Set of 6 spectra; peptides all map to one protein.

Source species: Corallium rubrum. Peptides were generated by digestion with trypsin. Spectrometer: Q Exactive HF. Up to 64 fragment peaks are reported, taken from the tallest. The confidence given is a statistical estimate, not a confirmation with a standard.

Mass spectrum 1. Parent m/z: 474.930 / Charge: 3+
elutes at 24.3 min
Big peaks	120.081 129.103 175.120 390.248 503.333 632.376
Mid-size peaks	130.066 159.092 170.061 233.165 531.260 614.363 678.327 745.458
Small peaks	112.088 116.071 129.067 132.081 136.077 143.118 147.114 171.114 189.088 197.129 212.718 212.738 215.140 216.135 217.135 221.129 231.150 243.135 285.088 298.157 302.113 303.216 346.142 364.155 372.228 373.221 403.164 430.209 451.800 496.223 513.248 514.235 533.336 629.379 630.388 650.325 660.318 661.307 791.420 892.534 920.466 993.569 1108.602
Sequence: KWN[+0.9840]TFIELSKR
Conf.: near certain
Assignments: 112.088 (immonium R-17); 120.081 (immonium F); 159.092 (immonium W); 175.120 (y1); 215.140 (internal IE-28); 216.135 (internal SK); 243.135 (internal IE); 298.157 (b2-17); 302.113 (internal WN[+0.9840]); 303.216 (y2); 346.142 (internal N[+0.9840]TF-18); 364.155 (internal N[+0.9840]TF); 373.221 (y3-17); 390.248 (y3); 403.164 (internal WN[+0.9840]T); 430.209 (b3); 503.333 (y4); 513.248 (b4-18); 514.235 (b4-17); 531.260 (b4); 614.363 (y5-18); 632.376 (y5); 660.318 (b5-18); 661.307 (b5-17); 678.327 (b5); 745.458 (y6); 791.420 (b6); 892.534 (y7); 920.466 (b7); 993.569 (y8); 1108.602 (y9)

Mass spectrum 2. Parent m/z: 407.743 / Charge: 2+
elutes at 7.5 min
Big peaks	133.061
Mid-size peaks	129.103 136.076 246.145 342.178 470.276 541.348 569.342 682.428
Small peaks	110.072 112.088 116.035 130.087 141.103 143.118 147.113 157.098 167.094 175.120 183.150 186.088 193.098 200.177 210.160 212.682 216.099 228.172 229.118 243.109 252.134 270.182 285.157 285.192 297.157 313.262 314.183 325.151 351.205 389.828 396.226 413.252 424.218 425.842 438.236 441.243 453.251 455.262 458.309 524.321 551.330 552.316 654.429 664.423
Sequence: KVGQGVIN
Conf.: near certain
Assignments: 116.035 (y1-17); 129.103 (internal VG-28); 133.061 (y1); 157.098 (internal VG); 186.088 (internal GQ); 200.177 (a2); 210.160 (b2-18); 228.172 (b2); 229.118 (y2-17); 243.109 (internal GQG); 246.145 (y2); 270.182 (internal GVI); 285.157 (internal VGQ); 285.192 (b3); 342.178 (internal VGQG); 396.226 (b4-17); 413.252 (b4); 453.251 (b5-17); 470.276 (b5); 541.348 (a6); 551.330 (b6-18); 552.316 (b6-17); 569.342 (b6); 654.429 (a7); 664.423 (b7-18); 682.428 (b7)

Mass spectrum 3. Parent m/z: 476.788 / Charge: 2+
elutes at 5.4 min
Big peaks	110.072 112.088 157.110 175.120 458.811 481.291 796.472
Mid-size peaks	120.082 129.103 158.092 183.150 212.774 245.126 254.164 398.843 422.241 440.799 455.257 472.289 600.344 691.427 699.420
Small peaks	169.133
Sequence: RPVQPISR
Conf.: near certain
Assignments: 112.088 (immonium R-17); 157.110 (y1-18); 158.092 (y1-17); 175.120 (y1); 245.126 (y2-17); 254.164 (b2); 422.241 (internal PVQP); 455.257 (y4-17); 472.289 (y4); 481.291 (b4); 600.344 (y5); 691.427 (b6); 699.420 (y6); 796.472 (y7)

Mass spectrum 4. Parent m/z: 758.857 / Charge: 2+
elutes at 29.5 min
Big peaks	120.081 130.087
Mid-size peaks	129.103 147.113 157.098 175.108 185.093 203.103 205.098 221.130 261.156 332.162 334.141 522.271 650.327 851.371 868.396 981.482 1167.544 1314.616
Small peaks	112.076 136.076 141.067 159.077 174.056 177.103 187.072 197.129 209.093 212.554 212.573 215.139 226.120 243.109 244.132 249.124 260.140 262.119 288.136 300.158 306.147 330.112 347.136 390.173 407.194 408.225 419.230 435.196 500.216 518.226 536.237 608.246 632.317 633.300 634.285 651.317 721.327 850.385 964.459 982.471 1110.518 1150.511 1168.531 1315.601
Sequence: TTFGEIW[+31.9898]QNFNK
Conf.: very likely
Assignments: 120.081 (immonium F); 129.103 (y1-18); 130.087 (y1-17); 147.113 (y1); 159.077 (internal GE-28); 175.108 (a2); 177.103 (internal FG-28); 185.093 (b2-18); 187.072 (internal GE); 203.103 (b2); 205.098 (internal FG); 221.130 (internal TF-28); 243.109 (internal QN); 244.132 (y2-17); 249.124 (internal TF); 261.156 (y2); 262.119 (internal NF); 288.136 (internal TFG-18); 300.158 (internal GEI); 306.147 (internal TFG); 332.162 (b3-18); 334.141 (internal FGE); 347.136 (internal W[+31.9898]Q); 407.194 (b4); 408.225 (y3); 518.226 (b5-18); 522.271 (y4); 536.237 (b5); 608.246 (internal W[+31.9898]QNF); 633.300 (y5-17); 650.327 (y5); 851.371 (y6-17); 868.396 (y6); 964.459 (y7-17); 981.482 (y7); 1110.518 (y8); 1150.511 (y9-17); 1167.544 (y9); 1314.616 (y10)

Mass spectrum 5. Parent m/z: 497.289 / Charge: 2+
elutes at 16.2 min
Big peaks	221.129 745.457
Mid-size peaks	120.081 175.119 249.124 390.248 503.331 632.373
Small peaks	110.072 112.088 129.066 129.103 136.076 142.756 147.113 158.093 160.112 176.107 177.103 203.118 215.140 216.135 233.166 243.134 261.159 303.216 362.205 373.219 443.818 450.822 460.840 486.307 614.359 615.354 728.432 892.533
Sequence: TFIELSKR
Conf.: near certain
Assignments: 112.088 (immonium R-17); 120.081 (immonium F); 158.093 (y1-17); 175.119 (y1); 215.140 (internal IE-28); 216.135 (internal SK); 221.129 (a2); 233.166 (internal FI-28); 243.134 (internal IE); 249.124 (b2); 261.159 (internal FI); 303.216 (y2); 362.205 (b3); 373.219 (y3-17); 390.248 (y3); 486.307 (y4-17); 503.331 (y4); 614.359 (y5-18); 615.354 (y5-17); 632.373 (y5); 728.432 (y6-17); 745.457 (y6); 892.533 (y7)

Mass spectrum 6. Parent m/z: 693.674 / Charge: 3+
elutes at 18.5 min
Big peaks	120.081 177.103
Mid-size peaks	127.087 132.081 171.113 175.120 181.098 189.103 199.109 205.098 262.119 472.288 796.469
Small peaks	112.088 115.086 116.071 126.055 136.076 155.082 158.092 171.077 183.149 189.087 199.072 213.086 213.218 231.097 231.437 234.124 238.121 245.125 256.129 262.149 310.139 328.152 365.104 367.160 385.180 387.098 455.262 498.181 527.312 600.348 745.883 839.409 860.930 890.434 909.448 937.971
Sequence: [+57.0215]-FGPTEYC[+57.0215]NTRPVQPISR
Conf.: very likely
Assignments: 112.088 (immonium R-17); 120.081 (immonium F); 127.087 (internal GP-28); 136.076 (immonium Y); 155.082 (internal GP); 158.092 (y1-17); 171.113 (internal PT-28); 175.120 (y1); 177.103 (a1); 181.098 (internal PT-18); 199.109 (internal PT); 205.098 (b1); 213.086 (internal TE-18); 231.097 (internal TE); 234.124 (a2); 238.121 (internal GPT-18); 245.125 (y2-17); 256.129 (internal GPT); 262.119 (b2); 262.149 (y2); 310.139 (internal PTE-18); 328.152 (internal PTE); 455.262 (y4-17); 472.288 (y4); 527.312 (y9^2+); 600.348 (y5); 745.883 (y12^2+); 796.469 (y7); 860.930 (y14^2+); 909.448 (b15^2+); 937.971 (y16^2+)

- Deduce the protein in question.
  Scleritin (I1VRM5).

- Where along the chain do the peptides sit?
  KVGQGVIN (36-43), KWNTFIELSKR (57-67), TFIELSKR (60-67), TTFGEIWQNFNK (112-123), FGPTEYCNTRPVQPISR (124-140), RPVQPISR (133-140).

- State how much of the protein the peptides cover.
  Coverage by residue: 48 of 155 (31%).